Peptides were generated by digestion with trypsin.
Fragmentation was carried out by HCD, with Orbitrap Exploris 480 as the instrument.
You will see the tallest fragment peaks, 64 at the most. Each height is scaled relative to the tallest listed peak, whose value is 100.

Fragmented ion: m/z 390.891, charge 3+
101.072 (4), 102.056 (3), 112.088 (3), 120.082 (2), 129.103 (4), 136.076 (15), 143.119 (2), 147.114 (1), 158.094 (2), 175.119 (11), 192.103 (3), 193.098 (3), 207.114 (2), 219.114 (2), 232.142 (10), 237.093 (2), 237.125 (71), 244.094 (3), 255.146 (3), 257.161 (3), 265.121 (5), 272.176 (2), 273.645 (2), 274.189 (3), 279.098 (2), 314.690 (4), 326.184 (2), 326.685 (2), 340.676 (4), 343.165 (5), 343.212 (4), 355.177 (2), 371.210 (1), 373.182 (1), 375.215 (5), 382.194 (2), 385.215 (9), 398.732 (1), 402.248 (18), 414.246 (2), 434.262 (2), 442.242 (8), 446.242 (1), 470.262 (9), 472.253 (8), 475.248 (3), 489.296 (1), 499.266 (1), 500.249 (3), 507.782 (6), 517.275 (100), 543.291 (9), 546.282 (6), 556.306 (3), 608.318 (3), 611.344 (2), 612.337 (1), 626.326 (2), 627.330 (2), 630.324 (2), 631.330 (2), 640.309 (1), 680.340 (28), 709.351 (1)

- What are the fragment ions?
  175.12: y1 +R
232.14: y2 +G
446.24: y4 +VD
543.29: y5 +P
398.73: y7^2 +PR
507.78: y9^2 +FA
375.22: b3 +RFA
314.69: b5^2 +PR
470.26: b8^2 +PVD
158.09: y1-17
499.27: y9-17^2
611.34: b5-17
385.22: precursor-17^3
112.09: imm(R-17)
120.08: imm(F)

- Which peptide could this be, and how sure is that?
  RFAPRPVDGR (confident, 99%)
Another precursor seems to contribute: ARDVPSAEAPR, 3+, precursor 390.21. Ions: y3 343.21, b4 442.24, y4 472.25, b6 626.33, y6 630.32